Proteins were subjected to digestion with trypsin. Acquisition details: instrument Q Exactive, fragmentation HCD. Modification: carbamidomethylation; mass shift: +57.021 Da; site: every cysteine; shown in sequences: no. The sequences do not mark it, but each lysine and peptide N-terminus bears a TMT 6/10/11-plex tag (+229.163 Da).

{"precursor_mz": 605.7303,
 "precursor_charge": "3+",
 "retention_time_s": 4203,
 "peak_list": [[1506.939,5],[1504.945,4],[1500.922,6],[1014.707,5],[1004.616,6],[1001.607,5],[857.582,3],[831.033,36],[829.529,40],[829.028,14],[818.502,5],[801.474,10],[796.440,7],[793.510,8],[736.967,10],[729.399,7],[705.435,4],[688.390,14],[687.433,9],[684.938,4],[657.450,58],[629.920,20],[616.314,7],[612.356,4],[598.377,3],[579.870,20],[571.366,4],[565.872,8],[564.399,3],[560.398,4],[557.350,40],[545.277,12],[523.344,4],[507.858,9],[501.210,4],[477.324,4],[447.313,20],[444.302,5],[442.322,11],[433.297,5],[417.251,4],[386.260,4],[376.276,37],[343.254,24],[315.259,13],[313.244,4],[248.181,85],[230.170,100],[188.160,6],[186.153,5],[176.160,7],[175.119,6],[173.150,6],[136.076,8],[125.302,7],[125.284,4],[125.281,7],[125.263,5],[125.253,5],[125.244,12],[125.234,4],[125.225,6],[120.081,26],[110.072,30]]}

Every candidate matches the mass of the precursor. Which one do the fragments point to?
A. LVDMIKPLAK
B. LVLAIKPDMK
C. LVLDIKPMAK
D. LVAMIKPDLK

It is A, LVDMIKPLAK. Count the b and y ions that match: 17 for A, 5 for B, 7 for C and 5 for D.

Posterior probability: 99%
Assigned peaks: tag ion at 230.170; a1 at 315.259; b1 at 343.254; y1 at 376.276; b2 at 442.322; y2 at 447.313; y5++ at 507.858; b3 at 557.350; y3 at 560.398; y6++ at 564.399; b6++ at 579.870; y7++ at 629.920; y4 at 657.450; b8++ at 684.938; y8++ at 687.433; b4 at 688.390; y9++ at 736.967; b5 at 801.474; y5 at 1014.707